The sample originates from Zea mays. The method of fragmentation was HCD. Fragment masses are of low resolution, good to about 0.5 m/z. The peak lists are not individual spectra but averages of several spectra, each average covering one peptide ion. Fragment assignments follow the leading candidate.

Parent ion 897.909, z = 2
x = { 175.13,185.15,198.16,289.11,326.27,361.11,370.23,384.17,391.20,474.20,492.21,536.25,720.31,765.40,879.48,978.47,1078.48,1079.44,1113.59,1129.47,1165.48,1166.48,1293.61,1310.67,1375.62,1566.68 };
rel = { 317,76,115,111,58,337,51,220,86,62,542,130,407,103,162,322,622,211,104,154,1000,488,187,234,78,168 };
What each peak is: y1 = 175.13 | y2 = 361.11 | y3 = 492.21 | y5 = 720.31 | y8 = 1078.48 | y9 = 1165.48 | y10 = 1293.61 | y13 = 1566.68 | y8+i = 1079.44 | y9+i = 1166.48
Likeliest peptide: EVTDGQSTWADIMWR
Probability correct: 99%
Mods: none; Calculated monoisotopic mass: 1793.8043 Da; Backbone bonds with an ion: 8 of 14